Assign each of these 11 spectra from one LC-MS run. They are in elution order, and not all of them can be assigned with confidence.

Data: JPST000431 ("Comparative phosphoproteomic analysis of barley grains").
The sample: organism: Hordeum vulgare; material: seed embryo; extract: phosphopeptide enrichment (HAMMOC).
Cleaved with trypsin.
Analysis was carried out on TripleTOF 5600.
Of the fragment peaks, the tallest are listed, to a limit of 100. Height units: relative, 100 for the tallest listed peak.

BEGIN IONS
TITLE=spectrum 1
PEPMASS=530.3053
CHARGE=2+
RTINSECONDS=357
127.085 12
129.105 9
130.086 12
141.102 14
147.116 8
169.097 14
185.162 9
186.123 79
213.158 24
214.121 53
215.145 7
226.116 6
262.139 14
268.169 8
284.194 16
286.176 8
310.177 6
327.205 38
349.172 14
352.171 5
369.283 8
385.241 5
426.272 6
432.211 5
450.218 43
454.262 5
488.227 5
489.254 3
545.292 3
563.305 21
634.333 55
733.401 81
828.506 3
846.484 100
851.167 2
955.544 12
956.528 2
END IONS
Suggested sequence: NVIVAITSDK
Conf.: secure
Elemental formula: C46H82N12O16
Cleavages seen: 7 of 9
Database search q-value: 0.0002
Ion assignments: 846.484 y8 | 733.401 y7 | 186.123 a2 | 634.333 y6 | 214.121 b2 | 450.218 y4 | 327.205 b3 | 213.158 VI internal | 563.305 y5 | 349.172 y3 | 262.139 y2 | 130.086 y1-NH3 | 286.176 AIT internal | 310.177 b3-NH3 | 426.272 b4 | 385.241 VAIT internal | 432.211 y4-H2O | 545.292 y5-H2O

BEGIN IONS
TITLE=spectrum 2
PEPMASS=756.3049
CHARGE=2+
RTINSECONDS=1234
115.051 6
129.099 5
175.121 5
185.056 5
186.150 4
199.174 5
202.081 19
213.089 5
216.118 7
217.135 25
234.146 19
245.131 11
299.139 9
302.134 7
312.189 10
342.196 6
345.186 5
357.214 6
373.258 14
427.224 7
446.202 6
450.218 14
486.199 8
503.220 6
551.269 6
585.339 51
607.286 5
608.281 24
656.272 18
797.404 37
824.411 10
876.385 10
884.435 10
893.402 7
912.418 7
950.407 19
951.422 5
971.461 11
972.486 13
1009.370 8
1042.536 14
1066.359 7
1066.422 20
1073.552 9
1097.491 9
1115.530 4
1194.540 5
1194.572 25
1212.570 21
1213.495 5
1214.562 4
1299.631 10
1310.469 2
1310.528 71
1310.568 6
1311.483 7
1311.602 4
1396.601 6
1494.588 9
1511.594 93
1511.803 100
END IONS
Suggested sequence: SNPFGS(ph)SFGTSESK
Conf.: uncertain
Lower-ranked matches: SNPFGSS(ph)FGTSESK (uncertain)
These differ only in where the modification sits.
Ion assignments for the leading candidate: 1511.594 p | 1310.528 y12 | 608.281 y6 | 1212.570 y12-H3PO4 | 1066.422 y10 | 234.146 y2 | 202.081 b2 | 450.218 y4 | 299.139 b3 | 486.199 b5-NH3 | 1009.370 y9 | 446.202 b4 | 503.220 b5 | 551.269 y5 | 1213.495 y11 | 185.056 b2-NH3

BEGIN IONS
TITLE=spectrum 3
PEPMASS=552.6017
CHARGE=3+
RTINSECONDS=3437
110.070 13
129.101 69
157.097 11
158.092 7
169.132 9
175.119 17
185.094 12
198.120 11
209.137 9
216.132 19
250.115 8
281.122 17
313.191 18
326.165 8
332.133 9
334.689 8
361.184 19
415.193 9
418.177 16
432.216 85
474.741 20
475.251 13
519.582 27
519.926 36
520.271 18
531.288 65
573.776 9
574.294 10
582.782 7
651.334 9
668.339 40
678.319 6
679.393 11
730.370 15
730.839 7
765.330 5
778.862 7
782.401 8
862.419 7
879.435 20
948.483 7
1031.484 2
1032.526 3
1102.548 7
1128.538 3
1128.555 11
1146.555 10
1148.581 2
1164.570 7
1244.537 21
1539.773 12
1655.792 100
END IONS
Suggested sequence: VPSKPTS(ph)PNHVAGER
Conf.: probable
Lower-ranked matches: VPS(ph)KPTSPNHVAGER (outside chance)
These differ only in where the modification sits.
Elemental formula: C67H111N22O25P
Cleavages seen: 9 of 14
Ion assignments for the leading candidate: 1655.792 p | 432.216 y4 | 531.288 y5 | 668.339 y6 | 1244.537 y11 | 474.741 y9-H3PO4^2 | 879.435 y8 | 216.132 SK internal | 361.184 y3 | 175.119 y1 | 110.070 imm H | 198.120 b4-NH3^2 | 1146.555 y11-H3PO4 | 573.776 y11-H3PO4^2 | 169.132 a2 | 415.193 y4-NH3 | 651.334 y6-NH3 | 782.401 y7 | 326.165 y6-NH3^2 | 862.419 y8-NH3 | 158.092 y1-NH3 | 778.862 y14^2 | 948.483 y9-H3PO4 | 678.319 y12-NH3^2

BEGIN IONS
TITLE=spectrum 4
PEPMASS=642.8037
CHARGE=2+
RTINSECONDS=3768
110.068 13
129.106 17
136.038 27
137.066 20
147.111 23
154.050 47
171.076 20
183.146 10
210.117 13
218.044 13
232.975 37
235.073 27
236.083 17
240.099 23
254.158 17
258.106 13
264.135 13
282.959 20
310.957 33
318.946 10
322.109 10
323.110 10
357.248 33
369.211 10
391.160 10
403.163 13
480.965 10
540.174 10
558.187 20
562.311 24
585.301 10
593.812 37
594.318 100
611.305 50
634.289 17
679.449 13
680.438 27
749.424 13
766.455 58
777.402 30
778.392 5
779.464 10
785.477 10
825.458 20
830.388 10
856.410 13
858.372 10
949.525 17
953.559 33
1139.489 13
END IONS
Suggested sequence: SM(ox)SVSPRS(ph)PIK
Conf.: probable
Elemental formula: C50H90N15O20PS
Cleavages seen: 5 of 10
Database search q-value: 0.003
Ion assignments: 766.455 y7-H3PO4 | 593.812 p-H3PO4^2 | 357.248 y3 | 777.402 y6 | 235.073 b2 | 147.111 y1 | 171.076 b2-CH4SO | 634.289 p-NH3^2 | 258.106 b3-CH4SO | 403.163 b4-H2O | 322.109 b3 | 830.388 b8-H3PO4

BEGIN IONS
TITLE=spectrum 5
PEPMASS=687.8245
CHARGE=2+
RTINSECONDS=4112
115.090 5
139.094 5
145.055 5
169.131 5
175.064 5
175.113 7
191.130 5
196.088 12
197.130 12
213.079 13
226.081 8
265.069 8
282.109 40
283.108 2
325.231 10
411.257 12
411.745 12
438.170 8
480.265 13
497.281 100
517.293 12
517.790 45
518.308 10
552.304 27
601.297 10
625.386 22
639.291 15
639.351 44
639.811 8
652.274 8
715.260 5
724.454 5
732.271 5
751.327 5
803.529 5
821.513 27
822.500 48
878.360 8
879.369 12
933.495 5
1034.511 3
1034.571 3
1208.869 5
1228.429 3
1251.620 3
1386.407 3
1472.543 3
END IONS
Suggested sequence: S(ph)SSPDPVKPPQR
Conf.: favoured
Lower-ranked matches: SS(ph)SPDPVKPPQR (outside chance); SSS(ph)PDPVKPPQR (outside chance)
These differ only in where the modification sits.
Ion assignments for the leading candidate: 497.281 y4 | 552.304 y10-NH3^2 | 821.513 y7 | 625.386 y5 | 480.265 y4-NH3 | 517.293 y9^2 | 411.257 y7^2 | 878.360 b8 | 724.454 y6 | 732.271 b7-H2O

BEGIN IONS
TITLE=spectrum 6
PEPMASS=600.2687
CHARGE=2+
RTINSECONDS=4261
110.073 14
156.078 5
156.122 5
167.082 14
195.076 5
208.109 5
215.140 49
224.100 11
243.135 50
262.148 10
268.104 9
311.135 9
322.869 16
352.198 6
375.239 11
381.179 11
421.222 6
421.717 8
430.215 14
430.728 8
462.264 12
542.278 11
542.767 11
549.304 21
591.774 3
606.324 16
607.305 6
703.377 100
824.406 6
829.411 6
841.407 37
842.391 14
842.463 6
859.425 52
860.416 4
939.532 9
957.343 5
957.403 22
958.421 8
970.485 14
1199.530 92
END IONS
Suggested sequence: IESS(ph)PGSSISR
Conf.: probable
Lower-ranked matches: IES(ph)SPGSSISR (outside chance)
These differ only in where the modification sits.
Elemental formula: C45H79N14O22P
Cleavages seen: 7 of 10
Ion assignments for the leading candidate: 703.377 y7 | 1199.530 p | 859.425 y9-H3PO4 | 243.135 b2 | 215.140 a2 | 957.403 y9 | 549.304 y5 | 606.324 y6 | 430.215 y9-H3PO4^2 | 462.264 y4 | 375.239 y3 | 262.148 y2 | 352.198 y7^2

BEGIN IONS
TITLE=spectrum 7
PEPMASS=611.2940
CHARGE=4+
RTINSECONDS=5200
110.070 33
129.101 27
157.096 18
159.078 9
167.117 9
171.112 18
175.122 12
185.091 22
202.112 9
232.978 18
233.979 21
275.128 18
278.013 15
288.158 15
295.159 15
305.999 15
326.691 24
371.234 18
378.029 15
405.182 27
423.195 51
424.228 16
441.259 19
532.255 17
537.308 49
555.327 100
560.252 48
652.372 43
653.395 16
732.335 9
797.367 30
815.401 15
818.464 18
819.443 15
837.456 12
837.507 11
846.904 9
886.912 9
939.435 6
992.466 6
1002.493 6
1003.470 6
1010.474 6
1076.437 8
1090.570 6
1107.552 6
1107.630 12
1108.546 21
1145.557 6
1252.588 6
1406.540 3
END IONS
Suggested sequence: (ac)-AATHHPAS(ph)PTGGKPSSPSPPSPVR
Conf.: favoured
Lower-ranked matches: (ac)-AATHHPASPTGGKPSSPS(ph)PPSPVR (outside chance); (ac)-AATHHPASPTGGKPSS(ph)PSPPSPVR (outside chance)
These differ only in where the modification sits.
Ion assignments for the leading candidate: 555.327 y5 | 423.195 b4 | 537.308 y5-H2O | 560.252 b5 | 652.372 y6 | 110.070 imm H | 797.367 b8-H3PO4 | 405.182 b4-H2O | 326.691 y6^2 | 185.091 b2 | 371.234 y3 | 157.096 a2 | 532.255 a5 | 819.443 y8-NH3 | 846.904 b18-H3PO4^2 | 1010.474 y20^2 | 1107.552 y11

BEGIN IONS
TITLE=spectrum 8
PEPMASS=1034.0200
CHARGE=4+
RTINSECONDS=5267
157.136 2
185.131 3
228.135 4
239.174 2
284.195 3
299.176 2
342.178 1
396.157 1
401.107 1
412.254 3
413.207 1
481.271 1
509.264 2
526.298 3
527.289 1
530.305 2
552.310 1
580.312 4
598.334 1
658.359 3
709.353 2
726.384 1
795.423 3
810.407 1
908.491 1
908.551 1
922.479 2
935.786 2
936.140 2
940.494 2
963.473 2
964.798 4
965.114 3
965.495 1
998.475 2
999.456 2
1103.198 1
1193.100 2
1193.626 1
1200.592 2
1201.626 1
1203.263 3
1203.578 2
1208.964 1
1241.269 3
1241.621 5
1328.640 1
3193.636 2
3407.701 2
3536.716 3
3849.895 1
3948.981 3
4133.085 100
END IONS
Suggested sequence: IAVQNAETLSLTSPRS(ph)PTGSTTSALLQQYELHQQQVR
Conf.: outside chance
Lower-ranked matches: IAVQNAETLSLTS(ph)PRSPTGSTTSALLQQYELHQQQVR (outside chance); IAVQNAETLS(ph)LTSPRSPTGSTTSALLQQYELHQQQVR (outside chance)
These differ only in where the modification sits.
Ion assignments for the leading candidate: 964.798 y25^3 | 580.312 b6-NH3 | 185.131 b2 | 1241.269 y33^3 | 1203.263 y32^3 | 795.423 y6 | 284.195 b3 | 658.359 y5 | 3536.716 y31 | 412.254 b4 | 526.298 b5 | 3948.981 y35 | 935.786 y24^3 | 3407.701 y30 | 509.264 b5-NH3 | 998.475 y26^3 | 157.136 a2 | 1200.592 y9 | 922.479 b9-H2O | 1193.100 y21^2 | 709.353 b7-NH3 | 530.305 y4 | 940.494 b9 | 726.384 b7 | 1328.640 y10 | 3849.895 y34 | 810.407 b8-NH3 | 908.491 y7

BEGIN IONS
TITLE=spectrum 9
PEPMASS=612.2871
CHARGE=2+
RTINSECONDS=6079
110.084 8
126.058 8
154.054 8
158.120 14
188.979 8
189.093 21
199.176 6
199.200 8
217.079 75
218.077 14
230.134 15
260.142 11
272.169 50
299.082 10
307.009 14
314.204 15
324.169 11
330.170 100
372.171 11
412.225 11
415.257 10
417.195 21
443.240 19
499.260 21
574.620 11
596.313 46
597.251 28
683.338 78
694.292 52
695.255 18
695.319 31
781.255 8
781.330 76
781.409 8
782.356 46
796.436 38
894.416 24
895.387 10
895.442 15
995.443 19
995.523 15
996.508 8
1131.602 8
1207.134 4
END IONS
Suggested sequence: SELISPSAS(ph)PR
Conf.: secure
Elemental formula: C48H83N14O21P
Cleavages seen: 5 of 10
Ion assignments: 330.170 b3 | 683.338 y7-H3PO4 | 781.330 y7 | 217.079 b2 | 694.292 y6 | 272.169 y2 | 596.313 y6-H3PO4 | 796.436 y8-H3PO4 | 894.416 y8 | 499.260 y5-H3PO4 | 412.225 y4-H3PO4

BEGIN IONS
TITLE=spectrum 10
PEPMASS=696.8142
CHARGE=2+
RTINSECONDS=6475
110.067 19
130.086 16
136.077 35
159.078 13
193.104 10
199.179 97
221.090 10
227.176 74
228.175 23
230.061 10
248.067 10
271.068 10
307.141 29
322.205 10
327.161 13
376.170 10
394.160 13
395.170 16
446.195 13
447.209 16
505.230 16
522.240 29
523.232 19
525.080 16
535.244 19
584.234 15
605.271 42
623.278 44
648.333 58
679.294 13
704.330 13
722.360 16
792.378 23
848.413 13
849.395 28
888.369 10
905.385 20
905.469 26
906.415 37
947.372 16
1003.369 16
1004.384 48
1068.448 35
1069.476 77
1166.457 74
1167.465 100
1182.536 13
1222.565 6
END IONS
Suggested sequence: IIY(ph)GGSVTGASC(cam)K
Conf.: favoured
Lower-ranked matches: IIYGGS(ph)VTGASC(cam)K (outside chance)
These differ only in where the modification sits.
Ion assignments for the leading candidate: 1167.465 y11 isotope | 199.179 a2 | 227.176 b2 | 1166.457 y11 | 623.278 y6 | 605.271 y6-H2O | 906.415 y10-NH3 | 136.077 imm Y | 307.141 y2 | 522.240 y5 | 130.086 y1-NH3 | 447.209 y4-H2O | 722.360 y7 | 159.078 TG internal | 704.330 y7-H2O | 376.170 y3-H2O

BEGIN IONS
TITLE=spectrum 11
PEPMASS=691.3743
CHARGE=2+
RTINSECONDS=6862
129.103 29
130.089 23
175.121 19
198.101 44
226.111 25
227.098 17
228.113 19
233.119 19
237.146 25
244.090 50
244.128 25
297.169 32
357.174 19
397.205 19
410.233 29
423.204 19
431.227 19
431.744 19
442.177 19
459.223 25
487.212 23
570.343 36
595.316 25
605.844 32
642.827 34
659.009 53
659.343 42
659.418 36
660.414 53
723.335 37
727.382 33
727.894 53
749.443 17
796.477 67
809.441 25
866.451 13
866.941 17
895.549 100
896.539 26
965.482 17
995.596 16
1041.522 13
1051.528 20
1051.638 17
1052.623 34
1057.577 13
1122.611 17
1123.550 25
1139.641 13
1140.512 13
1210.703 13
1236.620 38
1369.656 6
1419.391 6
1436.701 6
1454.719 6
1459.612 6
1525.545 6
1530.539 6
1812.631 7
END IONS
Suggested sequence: GDASGVVHLQSAIK
Conf.: probable
Elemental formula: C59H100N18O20
Cleavages seen: 6 of 13
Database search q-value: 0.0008
Ion assignments: 895.549 y8 | 796.477 y7 | 244.090 b3 | 723.335 b8 | 659.418 y6 | 129.103 y1-H2O | 459.223 a6 | 130.089 y1-NH3 | 487.212 b6 | 1051.528 b11 | 1051.638 y10